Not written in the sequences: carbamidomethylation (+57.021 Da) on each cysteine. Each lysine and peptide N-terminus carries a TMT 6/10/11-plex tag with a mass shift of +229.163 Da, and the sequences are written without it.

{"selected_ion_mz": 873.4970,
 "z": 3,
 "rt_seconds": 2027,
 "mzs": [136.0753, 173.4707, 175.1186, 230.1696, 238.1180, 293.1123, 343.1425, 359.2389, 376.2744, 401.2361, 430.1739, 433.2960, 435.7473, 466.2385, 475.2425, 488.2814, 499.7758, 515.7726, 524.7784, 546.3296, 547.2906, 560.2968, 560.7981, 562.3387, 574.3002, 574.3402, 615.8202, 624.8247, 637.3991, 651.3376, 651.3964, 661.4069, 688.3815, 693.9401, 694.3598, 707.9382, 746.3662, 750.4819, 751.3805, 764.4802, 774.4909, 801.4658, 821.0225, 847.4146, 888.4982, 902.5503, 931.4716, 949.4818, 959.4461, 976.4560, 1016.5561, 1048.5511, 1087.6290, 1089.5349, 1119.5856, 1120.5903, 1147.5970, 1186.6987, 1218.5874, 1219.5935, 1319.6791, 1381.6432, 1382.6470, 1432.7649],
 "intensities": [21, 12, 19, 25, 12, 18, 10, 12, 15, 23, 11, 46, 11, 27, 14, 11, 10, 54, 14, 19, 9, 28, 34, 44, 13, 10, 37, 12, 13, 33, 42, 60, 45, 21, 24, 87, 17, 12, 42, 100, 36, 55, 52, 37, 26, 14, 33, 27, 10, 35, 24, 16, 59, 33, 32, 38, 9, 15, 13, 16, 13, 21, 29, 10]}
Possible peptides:
1. GSSINISQMTALVGQQIVEGK (90%)
Matched intensity: 29% | Protein match: DNA-directed RNA polymerase subunit (CTHT_0058480, G0SCU7) | Stretches of unproven order: G1-I4, T10-A11, G14-Q15
Interpreted peaks:
y(1)	376.2744
y(2)	433.2960
y(3)	562.3387
y(4)	661.4069
y(5)	774.4909
y(6)	902.5503
y(8)	1087.6290
y(9)	1186.6987
b(4)	574.3402
b(5)	688.3815
b(6)	801.4658
b(7)	888.4982
b(8)	1016.5561
b(9)	1147.5970
b(11)	1319.6791
b(12)	1432.7649
cleaved tag	230.1696

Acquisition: organism=Thermochaetoides thermophila. Proteolysis: trypsin. Fragment spectra were generated by HCD and measured on Q Exactive Plus.